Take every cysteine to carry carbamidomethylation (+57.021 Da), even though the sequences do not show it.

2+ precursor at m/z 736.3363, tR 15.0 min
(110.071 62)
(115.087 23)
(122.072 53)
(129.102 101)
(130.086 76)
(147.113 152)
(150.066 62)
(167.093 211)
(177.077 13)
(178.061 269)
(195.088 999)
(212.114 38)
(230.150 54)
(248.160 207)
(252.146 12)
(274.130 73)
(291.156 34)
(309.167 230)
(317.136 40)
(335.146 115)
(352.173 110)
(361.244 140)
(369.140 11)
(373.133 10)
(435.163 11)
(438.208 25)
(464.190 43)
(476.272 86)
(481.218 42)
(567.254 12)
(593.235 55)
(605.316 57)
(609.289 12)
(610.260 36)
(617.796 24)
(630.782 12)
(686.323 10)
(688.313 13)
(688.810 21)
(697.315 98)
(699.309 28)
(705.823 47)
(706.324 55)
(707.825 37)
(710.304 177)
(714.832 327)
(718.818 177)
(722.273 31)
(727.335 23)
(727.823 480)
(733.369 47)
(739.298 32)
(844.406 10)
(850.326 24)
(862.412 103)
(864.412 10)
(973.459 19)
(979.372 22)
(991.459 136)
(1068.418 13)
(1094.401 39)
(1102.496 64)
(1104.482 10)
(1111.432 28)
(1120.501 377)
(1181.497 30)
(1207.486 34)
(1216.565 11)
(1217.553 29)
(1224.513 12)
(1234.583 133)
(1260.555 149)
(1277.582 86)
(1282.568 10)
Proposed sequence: GHR[Deamidated]EEEQEDLTK (high, 99%)
Mods: citrullination on R3
Molecular formula: C59H94N18O26
Explained intensity: 67%
Source protein: SWI/SNF complex subunit SMARCC2 (SMARCC2, Q8TAQ2)
Taxon: Homo sapiens
Precursor neutral mass: 1470.658 Da
Order not fixed by the main ion series: none
Fragment matches:
* 147.113 = y1
* 248.160 = y2
* 361.244 = y3
* 476.272 = y4
* 605.316 = y5
* 733.369 = y6
* 862.412 = y7
* 991.459 = y8
* 1120.501 = y9
* 1277.582 = y10
* 707.825 = y11²⁺
* 195.088 = b2
* 352.173 = b3
* 481.218 = b4
* 610.260 = b5
* 739.298 = b6
* 1111.432 = b9
* 1224.513 = b10
* 129.102 = y1-H2O
* 130.086 = y1-NH3
* 230.150 = y2-H2O
* 844.406 = y7-H2O
* 1102.496 = y9-H2O
* 1260.555 = y10-NH3
* 630.782 = y10-NH3²⁺
* 699.309 = y11-NH3²⁺
* 177.077 = b2-H2O
* 335.146 = b3-NH3
* 464.190 = b4-NH3
* 593.235 = b5-NH3
* 722.273 = b6-NH3
* 850.326 = b7-NH3
* 979.372 = b8-NH3
* 1094.401 = b9-NH3
* 1207.486 = b10-NH3
* 167.093 = a2
* 727.335 = p-H2O²⁺
* 727.823 = p-NH3²⁺
* 373.133 = internal QED
* 110.071 = immonium H

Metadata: Sample from Homo sapiens. Sample conditions: material: peripheral blood mononuclear cell nuclear extract; treatment: none (nuclear proteome); extract: nuclear extract, FASP digest; method: label-free, SAX fractionation; fraction: SAX pH 4. Digested with trypsin. Precursors were fragmented using HCD.